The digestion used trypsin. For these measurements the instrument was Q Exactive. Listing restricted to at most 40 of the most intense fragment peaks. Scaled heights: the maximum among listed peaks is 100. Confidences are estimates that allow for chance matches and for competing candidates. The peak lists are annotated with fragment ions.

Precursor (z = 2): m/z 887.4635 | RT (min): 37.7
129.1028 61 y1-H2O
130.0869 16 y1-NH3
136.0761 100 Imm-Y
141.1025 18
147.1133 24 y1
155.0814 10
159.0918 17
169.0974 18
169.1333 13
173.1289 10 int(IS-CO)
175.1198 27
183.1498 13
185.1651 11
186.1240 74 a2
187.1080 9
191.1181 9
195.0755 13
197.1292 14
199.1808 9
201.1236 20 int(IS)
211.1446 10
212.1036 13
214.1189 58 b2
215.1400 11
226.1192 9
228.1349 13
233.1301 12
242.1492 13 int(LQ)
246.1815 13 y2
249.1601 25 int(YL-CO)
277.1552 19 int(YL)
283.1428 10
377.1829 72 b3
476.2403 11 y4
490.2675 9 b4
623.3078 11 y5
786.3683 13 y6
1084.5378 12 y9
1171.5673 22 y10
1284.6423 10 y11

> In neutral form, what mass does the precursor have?
Evaluating 2 × (m/z − 1.00728) gives 1772.912 Da.

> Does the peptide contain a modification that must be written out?
No, there is none to report.

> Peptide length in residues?
It has 15 residues.

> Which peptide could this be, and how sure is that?
NVYLISGLQYFDDVK
Match probability: 99%

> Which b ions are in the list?
b2, b3 and b4.

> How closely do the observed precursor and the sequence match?
Since the calculated m/z is 887.4565, the error works out to +7.9 ppm.

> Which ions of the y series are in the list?
y1, y2, y4, y5, y6, y9, y10 and y11.